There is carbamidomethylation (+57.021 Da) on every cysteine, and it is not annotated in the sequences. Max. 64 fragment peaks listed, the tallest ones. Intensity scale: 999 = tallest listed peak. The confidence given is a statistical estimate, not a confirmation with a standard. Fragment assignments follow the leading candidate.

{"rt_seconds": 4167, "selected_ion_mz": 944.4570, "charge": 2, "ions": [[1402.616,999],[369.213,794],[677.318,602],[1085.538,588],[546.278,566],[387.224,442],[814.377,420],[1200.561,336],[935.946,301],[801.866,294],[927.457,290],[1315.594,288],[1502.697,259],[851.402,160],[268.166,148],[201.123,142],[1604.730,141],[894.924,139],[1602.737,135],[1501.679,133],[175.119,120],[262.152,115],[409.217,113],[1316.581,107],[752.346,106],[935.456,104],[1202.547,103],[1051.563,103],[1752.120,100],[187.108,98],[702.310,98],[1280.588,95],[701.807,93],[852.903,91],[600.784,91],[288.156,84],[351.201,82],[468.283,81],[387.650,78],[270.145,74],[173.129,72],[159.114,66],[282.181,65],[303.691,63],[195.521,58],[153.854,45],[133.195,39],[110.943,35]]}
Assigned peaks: y1 175.119; y2 262.152; y3 409.217; y4 546.278; y5 677.318; y6 814.377; y7 927.457; y9 1085.538; y10 1200.561; y10(2+) 600.784; y11 1315.594; y12 1402.616; y12(2+) 701.807; y13 1501.679; y14 1602.737; y14(2+) 801.866; y15(2+) 851.402; y16(2+) 894.924; b2 187.108; b4 387.224; b3-H2O 268.166; b4-H2O 369.213; b5-H2O 468.283; a2 159.114; precursor-H2O(2+) 935.456; precursor-NH3(2+) 935.946; int(VT-CO) 173.129; int(VT) 201.123; int(SVT-H2O) 270.145; int(SVT) 288.156; y12(2+) iso1 702.310
Sequence: VSVTVSDDGTLHMHFSR
Certainty: almost certain, 99%
Modifications: none
Monoisotopic mass: 1886.8945 Da
Precursor error: +2.6 ppm
Matched intensity: 84%
Protein match: RNA-binding protein NOB1 (NOB1, Q9ULX3)
Protein positions: 296-312
Precursor neutral mass: 1886.899 Da
Residues whose order the peaks leave open: G9-T10

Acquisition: Organism: Homo sapiens. Digestion: trypsin. Tandem mass spectra were obtained by HCD.